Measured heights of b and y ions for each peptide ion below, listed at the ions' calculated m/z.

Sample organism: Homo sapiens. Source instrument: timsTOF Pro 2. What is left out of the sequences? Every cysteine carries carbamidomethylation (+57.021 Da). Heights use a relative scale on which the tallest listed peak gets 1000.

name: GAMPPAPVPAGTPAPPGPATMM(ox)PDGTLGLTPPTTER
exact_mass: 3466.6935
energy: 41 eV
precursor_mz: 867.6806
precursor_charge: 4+
# m/e|relative abundance|Annotation
401.21|1000|y7 2+
801.40|957|y15 2+
866.92|957|y16 2+
801.41|936|y7
405.21|823|y3
525.25|807|b6
350.68|791|y6 2+
700.36|764|y6
889.46|726|b10
1454.75|672|y14
721.37|640|b8
971.52|591|y9
1127.05|511|y22 2+
1078.52|495|y21 2+
1084.60|430|y10
914.49|409|y8
603.31|306|y5
1215.62|194|b14

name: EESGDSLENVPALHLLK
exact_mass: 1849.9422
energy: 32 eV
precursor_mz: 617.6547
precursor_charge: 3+
# m/e|relative abundance|Annotation
791.51|1000|y7
796.94|553|y15 2+
667.40|299|y12 2+
1246.75|295|y11
373.28|291|y3
623.88|289|y11 2+
518.17|282|b5
718.29|240|b7
605.20|232|b6
961.37|230|b9
623.42|220|y5
1004.63|192|y9
861.46|188|y16 2+
890.58|184|y8
510.34|176|y4
847.33|122|b8
396.26|114|y7 2+
694.46|112|y6
1133.67|94|y10
753.42|92|y14 2+
1060.44|24|b10
567.34|20|y10 2+

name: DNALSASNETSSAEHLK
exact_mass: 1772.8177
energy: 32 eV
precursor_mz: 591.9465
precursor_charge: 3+
# m/e|relative abundance|Annotation
230.08|1000|b2
637.30|545|y12 2+
737.36|526|y14 2+
501.23|480|b5
572.27|455|b6
872.45|448|y8
301.11|424|b3
771.40|368|y7
597.34|315|y5
397.26|287|y3
684.37|277|y6
1115.53|268|y10
1001.49|237|y9
680.82|218|y13 2+
1360.63|190|y13
814.36|178|b16 2+
414.20|156|b4

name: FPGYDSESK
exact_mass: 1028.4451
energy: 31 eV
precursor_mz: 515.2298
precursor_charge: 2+
# m/e|relative abundance|Annotation
785.33|1000|y7
450.22|578|y4
728.31|538|y6
234.14|480|y2
245.13|419|b2
363.19|412|y3
796.31|401|b7
882.38|401|y8
565.25|397|y5

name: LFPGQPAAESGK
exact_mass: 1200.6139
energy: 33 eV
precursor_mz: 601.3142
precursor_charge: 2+
# m/e|relative abundance|Annotation
659.34|1000|y7
562.28|375|y6
941.47|321|y10
420.21|299|y4
543.29|272|b5
844.42|218|y9
787.39|212|y8
711.38|135|b7
1088.54|135|y11
491.25|90|y5

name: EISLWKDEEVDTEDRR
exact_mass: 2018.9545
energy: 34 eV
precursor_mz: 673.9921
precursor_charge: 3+
# m/e|relative abundance|Annotation
676.34|1000|y5
330.17|808|b3
445.72|798|y7 2+
574.76|760|y9 2+
696.32|755|y11 2+
331.22|654|y2
789.36|649|y12 2+
845.91|635|y13 2+
890.43|630|y7
889.42|610|y14 2+
632.28|481|y10 2+
791.36|476|y6
629.33|308|b5
446.25|120|y3

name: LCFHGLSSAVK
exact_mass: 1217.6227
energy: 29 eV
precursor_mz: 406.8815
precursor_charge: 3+
# m/e|relative abundance|Annotation
604.37|1000|y6
798.45|892|y8
317.22|885|y3
399.73|707|y8 2+
491.28|519|y5
246.18|494|y2
661.39|408|y7
973.46|401|b9
473.26|385|y9 2+
553.28|328|y10 2+
558.25|328|b4
615.27|302|b5
728.35|274|b6
404.25|268|y4
902.42|252|b8

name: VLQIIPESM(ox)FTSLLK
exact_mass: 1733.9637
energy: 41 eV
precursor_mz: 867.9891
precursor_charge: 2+
# m/e|relative abundance|Annotation
793.48|1000|b7
454.30|947|b4
341.22|711|b3
1168.59|630|y10
567.39|414|b5

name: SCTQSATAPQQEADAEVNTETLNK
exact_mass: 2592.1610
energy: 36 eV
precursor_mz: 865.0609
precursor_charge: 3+
# m/e|relative abundance|Annotation
819.42|1000|y7
736.29|864|b7
635.25|835|b6
918.49|771|y8
979.97|746|y18 2+
261.16|708|y2
807.33|674|b8
705.38|572|y6
929.44|572|y17 2+
1047.53|542|y9
477.18|513|b4
248.07|441|b2
475.29|419|y4
1118.57|381|y10
1032.44|335|b10
1546.64|271|b15
604.33|254|y5
1015.49|208|y19 2+
1289.54|186|b12
1561.73|174|y14
1233.60|148|y11
893.93|47|y16 2+

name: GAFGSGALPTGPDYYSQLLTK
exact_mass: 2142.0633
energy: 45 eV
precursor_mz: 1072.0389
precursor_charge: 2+
# m/e|relative abundance|Annotation
361.24|1000|y3
420.19|821|b5
474.33|805|y4
661.33|716|b8
548.25|684|b7
1482.75|684|y13
916.45|537|b11
1015.55|353|y8
859.43|274|b10
1128.53|226|b13
852.48|189|y7

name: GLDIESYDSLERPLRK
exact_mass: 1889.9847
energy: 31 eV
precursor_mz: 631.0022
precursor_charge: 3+
# m/e|relative abundance|Annotation
746.89|1000|y12 2+
860.95|708|y14 2+
286.14|462|b3
557.32|338|y9 2+
682.37|327|y11 2+
528.27|277|b5
499.81|267|y8 2+
638.85|228|y10 2+
803.43|228|y13 2+
1093.50|206|b10
399.22|146|b4

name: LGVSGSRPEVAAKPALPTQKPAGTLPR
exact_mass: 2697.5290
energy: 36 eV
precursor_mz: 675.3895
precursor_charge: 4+
# m/e|relative abundance|Annotation
711.41|1000|y7
583.34|685|y11 2+
527.29|668|b11 2+
839.51|638|y8
484.29|372|y9 2+
639.88|337|y12 2+
1068.62|337|y10
486.30|330|y4
626.85|262|b13 2+
723.92|252|y14 2+
534.81|247|y10 2+
614.36|240|y6
385.26|230|y3
859.01|222|y17 2+
420.26|213|y8 2+
543.32|201|y5
866.49|193|b18 2+
930.52|193|b19 2+
1264.72|193|y25 2+
1053.57|191|b11
675.38|188|b14 2+
883.46|181|b9
982.53|178|b10
1252.70|178|b13
1165.67|156|y11
823.49|151|y16 2+
657.37|129|b7
994.57|127|b20 2+
1420.79|102|b15
675.40|91|y13 2+
1124.61|86|b12
272.17|42|y5 2+

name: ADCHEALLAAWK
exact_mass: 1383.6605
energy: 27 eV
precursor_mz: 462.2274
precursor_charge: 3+
# m/e|relative abundance|Annotation
684.24|1000|b6
588.35|703|y5
797.32|681|b7
475.27|583|y4
333.19|500|y2
772.47|445|y7
657.32|330|y11 2+